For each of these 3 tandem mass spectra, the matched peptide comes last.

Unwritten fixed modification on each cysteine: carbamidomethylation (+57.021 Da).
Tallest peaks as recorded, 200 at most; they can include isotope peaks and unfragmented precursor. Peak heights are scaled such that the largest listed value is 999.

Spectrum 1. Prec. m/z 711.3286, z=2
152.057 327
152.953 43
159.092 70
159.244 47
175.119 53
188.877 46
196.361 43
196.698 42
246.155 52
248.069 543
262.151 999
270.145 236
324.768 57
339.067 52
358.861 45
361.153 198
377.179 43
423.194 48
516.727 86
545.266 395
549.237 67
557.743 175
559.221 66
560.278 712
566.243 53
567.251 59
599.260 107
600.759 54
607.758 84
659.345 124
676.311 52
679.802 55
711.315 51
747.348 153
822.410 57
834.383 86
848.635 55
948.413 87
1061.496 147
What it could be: {"SCILNSAMPAN[Deamidated]SR": "99%"}
Marked peaks: y1 = 175.119, b2 = 248.069, y2 = 262.151, b3 = 361.153, y3 = 377.179, y5 = 545.266, y6 = 676.311, y7 = 747.348, y8 = 834.383, y9 = 948.413, y10 = 1061.496

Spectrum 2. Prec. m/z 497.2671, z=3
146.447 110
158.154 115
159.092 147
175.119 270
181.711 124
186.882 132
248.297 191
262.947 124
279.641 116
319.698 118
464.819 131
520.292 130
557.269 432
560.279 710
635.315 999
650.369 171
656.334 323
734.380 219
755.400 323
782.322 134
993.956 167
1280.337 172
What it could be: {"GRVEDVVVDLTMR isolated at M+1": "99%"}
Marked peaks: y1 = 175.119, y4 = 520.292, b5 = 557.269, y5 = 635.315, b6 = 656.334, y6 = 734.380, b7 = 755.400

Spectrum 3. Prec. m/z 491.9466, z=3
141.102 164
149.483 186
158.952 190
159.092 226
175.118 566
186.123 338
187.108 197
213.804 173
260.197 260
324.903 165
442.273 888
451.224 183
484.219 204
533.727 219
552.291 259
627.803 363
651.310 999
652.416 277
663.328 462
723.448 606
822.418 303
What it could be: {"RATIPLAVAEFER isolated at M+1": "99%"}
Marked peaks: y1 = 175.118, b4 = 442.273, y3 = 451.224, y5 = 651.310, b6 = 652.416, b7 = 723.448

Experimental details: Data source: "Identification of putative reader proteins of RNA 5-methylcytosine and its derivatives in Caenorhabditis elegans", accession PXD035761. Sample origin: Caenorhabditis elegans. Enzymatic digestion was performed using trypsin. Spectrometer: Q Exactive. The software merged each recognised isotope cluster into one peak at charge 1.